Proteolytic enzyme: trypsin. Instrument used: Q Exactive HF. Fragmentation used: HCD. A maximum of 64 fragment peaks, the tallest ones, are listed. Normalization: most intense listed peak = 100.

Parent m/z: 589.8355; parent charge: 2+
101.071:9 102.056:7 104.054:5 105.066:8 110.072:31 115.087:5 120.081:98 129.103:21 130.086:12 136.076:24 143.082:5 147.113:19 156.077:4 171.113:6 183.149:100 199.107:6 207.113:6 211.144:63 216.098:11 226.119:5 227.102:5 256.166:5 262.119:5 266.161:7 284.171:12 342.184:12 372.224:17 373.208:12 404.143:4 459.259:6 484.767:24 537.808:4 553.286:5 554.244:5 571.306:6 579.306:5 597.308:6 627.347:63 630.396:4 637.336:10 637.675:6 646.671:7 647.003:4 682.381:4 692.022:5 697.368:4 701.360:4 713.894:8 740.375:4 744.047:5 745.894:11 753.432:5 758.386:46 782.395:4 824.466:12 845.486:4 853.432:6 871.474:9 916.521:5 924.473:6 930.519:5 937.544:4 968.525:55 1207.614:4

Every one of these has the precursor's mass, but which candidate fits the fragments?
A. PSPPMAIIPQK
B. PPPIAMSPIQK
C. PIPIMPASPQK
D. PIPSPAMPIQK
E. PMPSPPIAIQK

Answer: C (PIPIMPASPQK).

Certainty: 99%
Annotation: {"183.15": "a2", "211.14": "b2", "627.35": "y6", "968.53": "y9", "758.39": "y7", "484.77": "y9^2", "129.10": "y1-H2O", "147.11": "y1", "372.22": "y3", "130.09": "y1-NH3", "342.18": "internal-PIM", "871.47": "y8", "101.07": "imm. Q", "459.26": "y4", "597.31": "internal-PIMPAS", "226.12": "internal-PQ", "104.05": "imm. M", "740.38": "y7-H2O"}